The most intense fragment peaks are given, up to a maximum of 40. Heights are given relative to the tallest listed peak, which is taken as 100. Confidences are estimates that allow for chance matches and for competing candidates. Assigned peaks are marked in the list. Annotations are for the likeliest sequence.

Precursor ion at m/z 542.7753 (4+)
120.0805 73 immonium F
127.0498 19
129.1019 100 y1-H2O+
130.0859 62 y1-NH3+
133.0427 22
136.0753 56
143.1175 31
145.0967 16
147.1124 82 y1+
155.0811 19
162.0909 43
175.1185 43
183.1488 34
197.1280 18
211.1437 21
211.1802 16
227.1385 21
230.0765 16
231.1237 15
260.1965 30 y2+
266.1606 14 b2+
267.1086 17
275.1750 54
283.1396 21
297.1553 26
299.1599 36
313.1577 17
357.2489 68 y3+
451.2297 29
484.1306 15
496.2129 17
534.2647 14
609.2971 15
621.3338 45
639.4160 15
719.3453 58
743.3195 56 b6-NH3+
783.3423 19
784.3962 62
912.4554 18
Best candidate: KHEFMSDTNLSEHAAIPLK, probability 0.60; or another sequence or form, probability 0.40
Precursor neutral mass: 2167.072 Da

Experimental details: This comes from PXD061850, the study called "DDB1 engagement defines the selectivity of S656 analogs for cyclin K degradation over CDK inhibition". The sample was prepared from Homo sapiens. The sample: strain: OCI-AML5; material: cells. The peptides result from digestion with trypsin. Instrument = Q Exactive HF; fragmentation = HCD.